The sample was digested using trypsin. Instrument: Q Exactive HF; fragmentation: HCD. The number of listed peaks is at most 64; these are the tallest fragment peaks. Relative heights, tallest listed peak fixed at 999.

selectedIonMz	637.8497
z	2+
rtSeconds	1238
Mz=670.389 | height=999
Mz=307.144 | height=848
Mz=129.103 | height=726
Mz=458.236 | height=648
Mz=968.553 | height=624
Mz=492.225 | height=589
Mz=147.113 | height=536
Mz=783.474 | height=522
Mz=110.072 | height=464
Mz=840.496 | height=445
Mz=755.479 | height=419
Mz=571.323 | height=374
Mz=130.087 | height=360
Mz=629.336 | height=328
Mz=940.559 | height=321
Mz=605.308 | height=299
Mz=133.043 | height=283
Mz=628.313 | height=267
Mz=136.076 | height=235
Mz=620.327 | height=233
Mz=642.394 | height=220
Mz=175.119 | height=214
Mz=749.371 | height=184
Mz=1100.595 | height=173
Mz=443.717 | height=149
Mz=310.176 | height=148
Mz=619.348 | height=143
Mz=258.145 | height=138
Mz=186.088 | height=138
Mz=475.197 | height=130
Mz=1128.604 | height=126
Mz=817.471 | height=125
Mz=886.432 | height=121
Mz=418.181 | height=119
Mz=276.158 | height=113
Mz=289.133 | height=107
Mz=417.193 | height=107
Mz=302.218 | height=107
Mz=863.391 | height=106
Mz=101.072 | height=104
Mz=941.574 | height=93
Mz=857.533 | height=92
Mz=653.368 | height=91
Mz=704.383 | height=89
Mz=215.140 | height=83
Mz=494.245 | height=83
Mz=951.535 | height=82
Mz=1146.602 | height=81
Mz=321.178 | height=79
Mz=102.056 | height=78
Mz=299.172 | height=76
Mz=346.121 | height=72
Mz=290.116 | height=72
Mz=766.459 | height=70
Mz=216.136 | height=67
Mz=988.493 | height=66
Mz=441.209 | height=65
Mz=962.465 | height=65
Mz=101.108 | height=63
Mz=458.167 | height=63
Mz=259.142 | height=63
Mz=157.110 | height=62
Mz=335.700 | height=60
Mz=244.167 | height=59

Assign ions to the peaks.
147.11,y1
307.14,y2
492.23,y4
605.31,y5
704.38,y6
458.24,b4
571.32,b5
670.39,b6
335.70,b6++
783.47,b7
840.50,b8
968.55,b9
129.10,y1-H2O
130.09,y1-NH3
289.13,y2-H2O
290.12,y2-NH3
417.19,y3-H2O
418.18,y3-NH3
475.20,y4-NH3
441.21,b4-NH3
653.37,b6-NH3
951.54,b9-NH3
642.39,a6
755.48,a7
940.56,a9
629.34,parent-NH3++
186.09,internal GQ
299.17,internal IGQ
346.12,internal GQC(+57.02)
101.07,imm(Q)
101.11,imm(K)
133.04,imm(C(cam))

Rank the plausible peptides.
RVSDIVIGQC(+57.02)K
Probability correct: 99%
Lower-ranked matches: n/a

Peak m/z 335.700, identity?
m/z 335.700 = b6++; the first 6 residues (RVSDIV), charge 2+.

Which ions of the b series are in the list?
b4, b5, b6, b7, b8 and b9.

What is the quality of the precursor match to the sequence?
Error in ppm: +2.8 (calculated m/z 637.8479).

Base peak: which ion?
Peak m/z 670.389 -> b6: the first 6 residues (RVSDIV), charge 1+.